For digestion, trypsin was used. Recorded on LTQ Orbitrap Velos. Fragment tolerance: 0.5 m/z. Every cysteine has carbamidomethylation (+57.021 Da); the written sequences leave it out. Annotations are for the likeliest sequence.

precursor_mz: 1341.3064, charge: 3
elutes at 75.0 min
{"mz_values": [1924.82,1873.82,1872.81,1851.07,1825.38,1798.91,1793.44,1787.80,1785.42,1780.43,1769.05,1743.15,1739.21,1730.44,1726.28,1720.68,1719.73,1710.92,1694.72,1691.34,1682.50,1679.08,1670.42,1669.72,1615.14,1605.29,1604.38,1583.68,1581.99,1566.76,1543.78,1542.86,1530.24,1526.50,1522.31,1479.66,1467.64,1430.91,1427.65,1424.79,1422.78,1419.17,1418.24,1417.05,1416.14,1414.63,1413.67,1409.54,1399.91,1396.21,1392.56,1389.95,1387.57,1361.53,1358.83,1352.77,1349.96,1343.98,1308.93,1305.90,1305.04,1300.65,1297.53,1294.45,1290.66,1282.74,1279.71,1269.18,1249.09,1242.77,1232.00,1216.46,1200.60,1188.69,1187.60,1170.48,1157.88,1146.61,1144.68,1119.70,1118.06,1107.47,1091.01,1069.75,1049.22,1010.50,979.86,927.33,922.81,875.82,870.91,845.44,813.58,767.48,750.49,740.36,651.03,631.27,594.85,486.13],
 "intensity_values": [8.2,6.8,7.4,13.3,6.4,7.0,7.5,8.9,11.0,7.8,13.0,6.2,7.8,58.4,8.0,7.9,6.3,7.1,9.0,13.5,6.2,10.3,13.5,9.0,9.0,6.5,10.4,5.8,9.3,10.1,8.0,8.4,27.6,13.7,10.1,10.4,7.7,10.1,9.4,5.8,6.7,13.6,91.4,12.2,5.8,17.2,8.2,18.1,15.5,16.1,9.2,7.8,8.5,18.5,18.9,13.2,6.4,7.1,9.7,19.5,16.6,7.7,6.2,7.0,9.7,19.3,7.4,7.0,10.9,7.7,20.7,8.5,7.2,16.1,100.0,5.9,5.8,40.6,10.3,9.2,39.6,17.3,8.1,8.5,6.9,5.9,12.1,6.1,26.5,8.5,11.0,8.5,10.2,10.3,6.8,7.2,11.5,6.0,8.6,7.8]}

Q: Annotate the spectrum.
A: y8 at 927.33, y10 at 1187.60, y11 at 1300.65, y12 at 1413.67, y13 at 1542.86, y14^2 at 845.44, y18^2 at 1069.75, y19^2 at 1118.06, y20^2 at 1146.61, y22^2 at 1249.09, y23^2 at 1305.90, y24^2 at 1387.57, y25^2 at 1430.91, y27^2 at 1530.24, y32^2 at 1769.05, y33^2 at 1825.38, b5 at 486.13, b15 at 1526.50, b16 at 1583.68, b17 at 1730.44, b18 at 1787.80, b25^2 at 1305.04, b26^2 at 1361.53, b27^2 at 1418.24, y10-NH3 at 1170.48, b23-H2O^2 at 1157.88, y10 isotope at 1188.69, y13 isotope at 1543.78

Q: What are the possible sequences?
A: TLSAISSSTDPTSYDGFGPFM[+15.9949]PGFEIIPYNDLPALER (prob. 0.99)

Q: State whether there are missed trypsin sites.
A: None were missed.

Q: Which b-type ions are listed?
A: b5, b15, b16, b17, b18, b25, b26 and b27.

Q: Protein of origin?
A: Ornithine aminotransferase, mitochondrial (OAT, Q3ZCF5), residues 181 to 217.

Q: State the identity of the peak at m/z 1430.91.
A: Ion: y25^2. m/z: 1430.91. Corresponds to the last 25 residues (SYDGFGPFMPGFEIIPYNDLPALER), charge 2+.